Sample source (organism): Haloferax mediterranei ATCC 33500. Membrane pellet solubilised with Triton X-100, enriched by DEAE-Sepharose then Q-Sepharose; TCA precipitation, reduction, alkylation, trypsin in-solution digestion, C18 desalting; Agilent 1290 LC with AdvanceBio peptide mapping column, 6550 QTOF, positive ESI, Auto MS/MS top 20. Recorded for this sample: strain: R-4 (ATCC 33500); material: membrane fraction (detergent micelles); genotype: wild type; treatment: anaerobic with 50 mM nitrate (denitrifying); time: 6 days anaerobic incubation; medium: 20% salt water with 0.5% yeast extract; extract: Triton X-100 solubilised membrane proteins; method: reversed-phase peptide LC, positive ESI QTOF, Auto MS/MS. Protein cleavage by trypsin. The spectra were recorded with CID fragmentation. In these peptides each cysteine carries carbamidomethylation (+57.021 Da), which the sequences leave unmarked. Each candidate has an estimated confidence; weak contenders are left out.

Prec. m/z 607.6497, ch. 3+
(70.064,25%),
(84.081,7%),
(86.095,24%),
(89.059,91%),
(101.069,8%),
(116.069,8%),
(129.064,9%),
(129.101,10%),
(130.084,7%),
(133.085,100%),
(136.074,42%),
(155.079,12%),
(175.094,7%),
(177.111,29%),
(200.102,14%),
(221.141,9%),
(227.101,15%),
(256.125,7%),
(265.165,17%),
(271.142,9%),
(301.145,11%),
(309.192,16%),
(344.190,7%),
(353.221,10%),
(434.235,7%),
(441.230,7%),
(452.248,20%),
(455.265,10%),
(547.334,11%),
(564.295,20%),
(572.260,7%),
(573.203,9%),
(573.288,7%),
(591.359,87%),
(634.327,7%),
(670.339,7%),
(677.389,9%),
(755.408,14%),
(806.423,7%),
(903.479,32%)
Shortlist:
1) GAAAALK[+43.0058]EYPEITTQSK: 90%
Modifications: carbamylation on K7
Mass error: -2.4 ppm
Intensity explained: 35%
Cleavages seen: 9 of 16
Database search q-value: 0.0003
Species: Haloferax mediterranei
Peak assignments: 564.295 (y5+), 677.389 (y6+), 806.423 (y7+), 903.479 (y8+), 452.248 (y8++), 129.064 (b2+), 200.102 (b3+), 271.142 (b4+), 455.265 (b6+), 755.408 (b8+), 129.101 (y1-H2O+), 344.190 (y3-H2O+), 670.339 (internal PEITTQ), 70.064 (immonium P), 84.081 (immonium K-NH3), 86.095 (immonium L/I), 136.074 (immonium Y)